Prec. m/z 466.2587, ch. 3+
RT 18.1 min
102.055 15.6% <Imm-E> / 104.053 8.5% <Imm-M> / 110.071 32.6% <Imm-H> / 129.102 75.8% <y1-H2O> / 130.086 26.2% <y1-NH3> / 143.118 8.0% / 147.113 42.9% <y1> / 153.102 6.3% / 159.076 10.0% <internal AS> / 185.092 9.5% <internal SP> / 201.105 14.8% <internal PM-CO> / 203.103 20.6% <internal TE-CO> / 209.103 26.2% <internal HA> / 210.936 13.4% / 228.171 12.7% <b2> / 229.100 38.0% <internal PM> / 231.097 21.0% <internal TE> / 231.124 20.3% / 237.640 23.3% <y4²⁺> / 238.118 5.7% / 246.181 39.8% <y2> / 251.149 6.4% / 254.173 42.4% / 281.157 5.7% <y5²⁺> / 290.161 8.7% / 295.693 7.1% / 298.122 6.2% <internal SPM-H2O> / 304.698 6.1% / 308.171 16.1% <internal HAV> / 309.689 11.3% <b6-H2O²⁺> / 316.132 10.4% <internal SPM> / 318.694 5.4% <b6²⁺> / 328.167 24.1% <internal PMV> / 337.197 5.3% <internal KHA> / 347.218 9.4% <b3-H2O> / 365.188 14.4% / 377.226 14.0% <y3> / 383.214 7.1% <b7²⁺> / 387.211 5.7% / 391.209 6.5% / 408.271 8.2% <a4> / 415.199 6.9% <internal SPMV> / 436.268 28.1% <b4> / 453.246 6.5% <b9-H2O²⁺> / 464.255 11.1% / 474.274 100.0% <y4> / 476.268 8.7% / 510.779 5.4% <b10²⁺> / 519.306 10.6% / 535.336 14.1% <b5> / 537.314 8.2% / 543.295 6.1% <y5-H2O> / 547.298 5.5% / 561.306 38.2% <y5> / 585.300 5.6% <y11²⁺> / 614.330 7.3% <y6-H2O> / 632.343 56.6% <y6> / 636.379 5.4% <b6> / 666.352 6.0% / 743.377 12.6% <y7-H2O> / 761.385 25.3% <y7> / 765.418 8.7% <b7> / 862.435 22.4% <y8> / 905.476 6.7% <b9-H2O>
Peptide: VKHAVTEASPMVK
Chance of being right: 99%
Next best: n/a
Molecular formula: C61H105N17O18S; Calculated monoisotopic mass: 1395.7544 Da; Intensity explained: 82%; Cleavages seen: 10 of 12; Measured neutral mass: 1395.754 Da; Order not fixed by the main ion series: V1-K2, H3-A4

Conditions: Protein cleavage by trypsin. Acquisition instrument: Q Exactive HF.